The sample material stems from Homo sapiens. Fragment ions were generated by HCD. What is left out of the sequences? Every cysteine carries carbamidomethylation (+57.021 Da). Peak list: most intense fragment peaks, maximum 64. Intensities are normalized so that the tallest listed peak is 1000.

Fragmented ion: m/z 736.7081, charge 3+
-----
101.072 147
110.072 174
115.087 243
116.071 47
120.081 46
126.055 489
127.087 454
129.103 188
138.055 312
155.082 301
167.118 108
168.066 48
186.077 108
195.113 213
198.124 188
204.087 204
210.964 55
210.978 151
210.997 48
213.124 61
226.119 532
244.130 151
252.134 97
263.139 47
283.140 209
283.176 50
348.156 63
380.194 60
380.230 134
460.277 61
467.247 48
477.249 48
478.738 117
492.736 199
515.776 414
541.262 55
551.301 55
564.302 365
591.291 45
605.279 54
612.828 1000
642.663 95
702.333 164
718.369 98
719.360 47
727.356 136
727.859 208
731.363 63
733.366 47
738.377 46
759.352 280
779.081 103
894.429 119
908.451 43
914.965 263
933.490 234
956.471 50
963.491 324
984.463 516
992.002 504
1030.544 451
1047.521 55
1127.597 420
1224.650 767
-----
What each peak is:
- 101.072: Imm-Q
- 110.072: Imm-H
- 116.071: y1
- 127.087: int GP-CO
- 155.082: int GP
- 195.113: y2-H2O
- 198.124: a2
- 213.124: y2
- 226.119: b2
- 252.134: y3-H2O
- 283.140: b3
- 380.194: b4
- 467.247: y9²⁺
- 477.249: b5
- 492.736: b10²⁺
- 515.776: y10²⁺
- 541.262: b11²⁺
- 564.302: y11²⁺
- 605.279: int PQQGGH
- 612.828: y12²⁺
- 642.663: y19³⁺
- 733.366: b7
- 738.377: y15²⁺
- 914.965: y18²⁺
- 933.490: y9
- 956.471: a10
- 963.491: y19²⁺
- 984.463: b10
- 992.002: y20²⁺
- 1030.544: y10
- 1047.521: y21-NH3²⁺
- 1127.597: y11
- 1224.650: y12
Sequence: PQGPPQQGGHPPPPQGRPQGPP (confidence 99%)
Elemental formula: C97H146N32O28
Monoisotopic mass: 2207.0984 Da
Precursor mass error: +1.8 ppm
Intensity explained: 68%
Species: Homo sapiens
Observed mass: 2207.102 Da
Stretches of unproven order: P1-Q2, G8-H10, P14-G20